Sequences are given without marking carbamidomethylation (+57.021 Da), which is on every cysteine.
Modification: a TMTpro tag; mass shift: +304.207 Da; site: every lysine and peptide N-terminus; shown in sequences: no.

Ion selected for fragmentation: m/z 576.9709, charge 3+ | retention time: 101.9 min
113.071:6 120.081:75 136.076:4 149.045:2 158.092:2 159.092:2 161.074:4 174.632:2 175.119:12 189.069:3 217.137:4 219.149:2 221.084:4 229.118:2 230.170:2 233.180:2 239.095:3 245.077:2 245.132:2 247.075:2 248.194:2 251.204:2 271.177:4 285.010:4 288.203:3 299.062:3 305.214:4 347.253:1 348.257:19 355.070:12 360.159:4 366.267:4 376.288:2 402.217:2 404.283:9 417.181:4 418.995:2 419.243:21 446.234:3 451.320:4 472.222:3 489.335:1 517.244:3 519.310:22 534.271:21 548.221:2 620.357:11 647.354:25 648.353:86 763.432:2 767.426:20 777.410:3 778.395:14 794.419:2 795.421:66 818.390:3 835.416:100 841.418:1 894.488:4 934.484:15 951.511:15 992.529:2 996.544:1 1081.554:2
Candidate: VDEFVGMLDMIR (confident)
Modified residues: only the fixed ones
Molecular formula: C70[13C]7H126N16[15N]2O22S2
Theoretical neutral mass: 1727.8911 Da
Bonds covered: 11 of 11
From protein: Cappuccino homolog (Mouse) (Bloc1s4, A6IJX8)
Residues: 95-106
Organism: Rattus norvegicus
Peak assignments: 835.416 -> y7 | 648.353 -> b3 | 120.081 -> Imm-F | 795.421 -> b4 | 647.354 -> y5 | 519.310 -> b2 | 419.243 -> y3 | 534.271 -> y4 | 767.426 -> a4 | 934.484 -> y8 | 951.511 -> b6 | 778.395 -> y6 | 175.119 -> y1 | 620.357 -> a3 | 404.283 -> b1 | 271.177 -> y2-NH3 | 217.137 -> internal ML-CO | 894.488 -> b5 | 360.159 -> internal MLD | 305.214 -> cleaved tag | 161.074 -> internal GM-CO | 417.181 -> internal GMLD | 189.069 -> internal GM | 777.410 -> b4-H2O | 288.203 -> y2 | 818.390 -> y7-NH3 | 517.244 -> y4-NH3 | 376.288 -> a1 | 1081.554 -> y9 | 247.075 -> internal DM | 402.217 -> y3-NH3 | 158.092 -> y1-NH3 | 245.077 -> internal DE | 245.132 -> internal ML | 229.118 -> internal LD

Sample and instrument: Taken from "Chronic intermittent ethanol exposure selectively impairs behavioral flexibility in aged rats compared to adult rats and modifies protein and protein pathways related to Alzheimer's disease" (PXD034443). The specimen is from Rattus norvegicus. Experimental condition: material: hippocampus; time: aged (70 weeks old at start); tmt mix: ethanol gavage and water gavage rats; fraction: 8. Digestion protease: trypsin. Spectrometer: Q Exactive HF.